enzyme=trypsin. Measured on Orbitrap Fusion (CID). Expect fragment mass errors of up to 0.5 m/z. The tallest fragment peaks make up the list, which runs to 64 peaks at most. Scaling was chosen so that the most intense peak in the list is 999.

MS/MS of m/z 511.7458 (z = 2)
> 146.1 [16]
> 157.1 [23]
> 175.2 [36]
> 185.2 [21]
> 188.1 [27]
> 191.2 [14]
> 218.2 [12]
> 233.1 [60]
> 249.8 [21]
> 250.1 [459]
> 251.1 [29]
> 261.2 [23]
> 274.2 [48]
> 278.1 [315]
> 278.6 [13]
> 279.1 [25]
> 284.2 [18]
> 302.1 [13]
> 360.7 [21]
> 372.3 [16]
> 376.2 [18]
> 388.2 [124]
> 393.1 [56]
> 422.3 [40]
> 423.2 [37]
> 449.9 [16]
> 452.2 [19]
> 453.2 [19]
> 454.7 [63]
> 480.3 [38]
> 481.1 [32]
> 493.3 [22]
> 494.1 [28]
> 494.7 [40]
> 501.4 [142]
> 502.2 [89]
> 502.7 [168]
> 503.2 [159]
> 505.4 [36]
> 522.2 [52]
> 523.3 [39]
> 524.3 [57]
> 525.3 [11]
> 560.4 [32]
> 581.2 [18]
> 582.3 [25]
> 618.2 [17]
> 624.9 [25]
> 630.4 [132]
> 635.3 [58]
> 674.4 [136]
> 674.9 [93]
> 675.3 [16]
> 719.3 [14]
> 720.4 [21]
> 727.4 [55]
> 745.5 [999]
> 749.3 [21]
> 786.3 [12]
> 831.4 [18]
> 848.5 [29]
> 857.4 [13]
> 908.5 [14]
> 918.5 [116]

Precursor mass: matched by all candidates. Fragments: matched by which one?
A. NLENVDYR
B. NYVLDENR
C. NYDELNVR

Answer C: NYDELNVR. Count of matched b and y ions: 5 for A, 6 for B and 15 for C.

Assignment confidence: secure
Labelled peaks: 157.1 is y1-18; 175.2 is y1; 250.1 is a2; 261.2 is b2-17; 274.2 is y2; 278.1 is b2; 388.2 is y3; 393.1 is b3; 501.4 is y4; 502.7 is precursor-18(2+); 522.2 is b4; 630.4 is y5; 635.3 is b5; 727.4 is y6-18; 745.5 is y6; 749.3 is b6; 848.5 is b7